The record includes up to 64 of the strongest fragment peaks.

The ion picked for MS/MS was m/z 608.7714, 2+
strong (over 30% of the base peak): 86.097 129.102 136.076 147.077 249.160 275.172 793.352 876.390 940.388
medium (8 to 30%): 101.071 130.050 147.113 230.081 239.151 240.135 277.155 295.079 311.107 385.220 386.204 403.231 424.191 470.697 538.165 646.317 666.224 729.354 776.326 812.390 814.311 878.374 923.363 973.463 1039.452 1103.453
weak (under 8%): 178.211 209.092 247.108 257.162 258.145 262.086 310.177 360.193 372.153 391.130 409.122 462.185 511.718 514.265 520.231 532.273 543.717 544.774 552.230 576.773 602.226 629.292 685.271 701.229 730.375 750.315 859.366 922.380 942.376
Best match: LYM[Oxidation]M[Oxidation]NEQKQ
Confidence: 99%
PTMs: oxidation on M3 and oxidation on M4 | Monoisotopic mass: 1215.5264 Da | Mass error: +1.5 ppm | Bond coverage: 8 of 8
Assignments:
86.097,imm L/I
101.071,imm Q
130.050,y1-NH3
136.076,imm Y
147.077,y1
249.160,a2
257.162,y2-H2O
258.145,y2-NH3
262.086,internal-M[Oxidation]N
275.172,y2
277.155,b2
295.079,internal-M[Oxidation]M[Oxidation]
311.107,internal-YM[Oxidation]
360.193,b3-CH4SO
372.153,internal-NEQ
385.220,y3-H2O
386.204,y3-NH3
391.130,internal-M[Oxidation]NE
403.231,y3
409.122,internal-M[Oxidation]M[Oxidation]N
424.191,b3
462.185,y7-NH3++
470.697,y7++
514.265,y4-H2O
520.231,y8-CH4SO++
532.273,y4
538.165,internal-M[Oxidation]M[Oxidation]NE
543.717,y8-NH3++
552.230,y8++
576.773,prec-CH4SO++
629.292,y5-NH3
646.317,y5
685.271,b5
729.354,y6-CH4SO
750.315,b6-CH4SO
776.326,y6-NH3
793.352,y6
814.311,b6
876.390,y7-CH4SO
878.374,b7-CH4SO
922.380,y7-H2O
923.363,y7-NH3
940.388,y7
942.376,b7
1039.452,y8-CH4SO
1103.453,y8

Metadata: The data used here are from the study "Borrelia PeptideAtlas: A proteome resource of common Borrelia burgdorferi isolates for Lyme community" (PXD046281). The sample was sourced from Borreliella burgdorferi. Recorded for this sample: run type: fraction series; strain: B31-5A4; extract: total proteome, high pH reversed-phase fractionation; fraction: fraction 13.